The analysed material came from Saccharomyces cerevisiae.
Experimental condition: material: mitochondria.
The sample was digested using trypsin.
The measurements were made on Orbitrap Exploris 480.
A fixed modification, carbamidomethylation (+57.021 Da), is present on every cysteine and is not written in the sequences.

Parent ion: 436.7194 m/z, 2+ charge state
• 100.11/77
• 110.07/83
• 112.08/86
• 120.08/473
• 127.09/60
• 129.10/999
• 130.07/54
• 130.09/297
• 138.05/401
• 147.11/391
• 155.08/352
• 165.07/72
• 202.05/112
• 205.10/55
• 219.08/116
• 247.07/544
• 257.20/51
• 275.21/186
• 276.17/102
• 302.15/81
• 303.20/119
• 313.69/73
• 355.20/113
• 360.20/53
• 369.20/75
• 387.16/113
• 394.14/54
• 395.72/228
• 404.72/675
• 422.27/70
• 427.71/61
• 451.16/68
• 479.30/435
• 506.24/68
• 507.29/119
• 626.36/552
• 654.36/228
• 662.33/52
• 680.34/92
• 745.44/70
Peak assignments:
- immonium F, 120.08
- y1-H2O, 129.10
- y1-NH3, 130.09
- y1, 147.11
- int. FG, 205.10
- a2, 219.08
- b2, 247.07
- y2-H2O, 257.20
- y2, 275.21
- int. FK, 276.17
- y5^2, 313.69
- b3, 394.14
- parent-CH4SO^2, 404.72
- y3, 422.27
- parent-H2O^2, 427.71
- b4, 451.16
- y4, 479.30
- y5, 626.36
- b6-CH4SO, 662.33
Best match: [Formyl]-AM[Oxidation]FGFKK, good
Mass error: -2.2 ppm
Intensity explained: 66%
Protein: ADP,ATP carrier protein 2 (PET9, P18239)
Residues: 113-119
Protein's organism: Saccharomyces cerevisiae
Stretches of unproven order: A1-M2